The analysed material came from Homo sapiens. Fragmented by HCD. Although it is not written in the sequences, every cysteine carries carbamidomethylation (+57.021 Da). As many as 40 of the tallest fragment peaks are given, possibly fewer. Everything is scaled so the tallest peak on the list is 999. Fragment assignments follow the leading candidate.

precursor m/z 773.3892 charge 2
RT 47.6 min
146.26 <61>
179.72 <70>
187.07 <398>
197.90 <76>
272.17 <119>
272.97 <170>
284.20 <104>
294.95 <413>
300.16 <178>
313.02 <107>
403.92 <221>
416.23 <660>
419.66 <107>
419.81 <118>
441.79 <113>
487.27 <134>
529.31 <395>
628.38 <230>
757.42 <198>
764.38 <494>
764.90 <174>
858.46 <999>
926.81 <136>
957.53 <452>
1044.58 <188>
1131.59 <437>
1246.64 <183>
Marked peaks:
y8 858.46
y4 416.23
prec-H2O^2 764.38
y9 957.53
y11 1131.59
b2 187.07
y5 529.31
y6 628.38
y7 757.42
y10 1044.58
y12 1246.64
b3 300.16
y2 272.17
Peptide: GELDSSVTEVLGSPR
Conf.: 0.99
Not ruled out: none close
Modifications: none
Elemental formula: C64H108N18O26
Monoisotopic mass: 1544.7682 Da
Mass error: -2.8 ppm
Source protein: Transcription factor Sp4 (SP4, Q02446)
Taxon: Homo sapiens
Measured neutral mass: 1544.764 Da
Stretches of unproven order: G1-E2, G12-S13, P14-R15